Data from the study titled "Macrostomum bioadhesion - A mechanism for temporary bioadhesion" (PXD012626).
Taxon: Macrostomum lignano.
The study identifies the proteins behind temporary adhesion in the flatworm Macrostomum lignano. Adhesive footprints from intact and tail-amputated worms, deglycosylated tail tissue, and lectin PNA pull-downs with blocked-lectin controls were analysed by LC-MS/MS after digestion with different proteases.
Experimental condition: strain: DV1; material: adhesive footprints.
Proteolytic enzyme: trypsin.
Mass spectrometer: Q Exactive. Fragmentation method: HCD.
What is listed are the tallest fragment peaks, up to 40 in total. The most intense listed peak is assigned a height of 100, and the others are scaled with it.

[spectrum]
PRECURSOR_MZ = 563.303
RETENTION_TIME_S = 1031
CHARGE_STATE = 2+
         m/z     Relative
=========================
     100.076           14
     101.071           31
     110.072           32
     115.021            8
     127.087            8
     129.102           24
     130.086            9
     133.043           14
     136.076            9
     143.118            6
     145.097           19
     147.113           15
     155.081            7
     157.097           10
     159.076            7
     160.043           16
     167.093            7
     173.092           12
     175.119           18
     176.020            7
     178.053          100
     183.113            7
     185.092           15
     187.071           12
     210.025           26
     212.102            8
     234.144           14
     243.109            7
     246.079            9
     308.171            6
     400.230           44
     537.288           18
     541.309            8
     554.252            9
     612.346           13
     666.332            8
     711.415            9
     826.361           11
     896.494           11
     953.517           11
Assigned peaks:
- y1+, 147.113
- y2+, 234.144
- y4+, 541.309
- y5+, 612.346
- y6+, 711.415
- y8+, 896.494
- y9+, 953.517
- b2+, 173.092
- y1-H2O+, 129.102
- y1-NH3+, 130.086
- b2-H2O+, 155.081
- b3-H2O+, 212.102
- a2+, 145.097
- internal GGQ, 243.109
- imm. Q, 101.071
- imm. H, 110.072
Likeliest peptide: ATGGQVAH(+57.02)LSK (leaning)
Measured neutral mass: 1124.591 Da